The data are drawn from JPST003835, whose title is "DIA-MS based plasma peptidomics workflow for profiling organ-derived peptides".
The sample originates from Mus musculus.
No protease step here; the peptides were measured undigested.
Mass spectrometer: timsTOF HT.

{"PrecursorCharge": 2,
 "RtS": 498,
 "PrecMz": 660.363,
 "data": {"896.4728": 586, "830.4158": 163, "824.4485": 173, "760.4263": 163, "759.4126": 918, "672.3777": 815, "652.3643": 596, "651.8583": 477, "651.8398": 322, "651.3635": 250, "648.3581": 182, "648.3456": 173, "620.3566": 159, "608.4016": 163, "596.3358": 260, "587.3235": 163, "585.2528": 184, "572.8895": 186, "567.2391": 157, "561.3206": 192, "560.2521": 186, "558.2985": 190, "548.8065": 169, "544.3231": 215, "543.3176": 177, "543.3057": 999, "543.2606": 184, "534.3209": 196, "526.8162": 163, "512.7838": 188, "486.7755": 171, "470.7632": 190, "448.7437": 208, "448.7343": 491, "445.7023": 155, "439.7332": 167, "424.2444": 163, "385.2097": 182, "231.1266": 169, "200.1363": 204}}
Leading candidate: [Gln->pyro-Glu]-QLAKHSGALQRQ - 0.99
Mods: cyclisation to pyroglutamate on the N-terminus
Elemental formula: C56H94N20O17
Matched intensity: 59%
Backbone bonds with an ion: 6 of 11
Neutral mass: 1318.711 Da
Annotation: {"439.73": "y_8-H2O²⁺", "448.73": "y_8²⁺", "512.78": "y_9²⁺", "543.31": "b_5-H2O", "544.32": "y_4", "561.32": "b_5", "587.32": "b_11²⁺", "596.34": "y_11-NH3²⁺", "648.35": "b_6", "651.36": "parent-H2O²⁺", "651.86": "parent-NH3²⁺", "652.36": "parent-NH3²⁺ iso1", "672.38": "y_6", "759.41": "y_7", "896.47": "y_8"}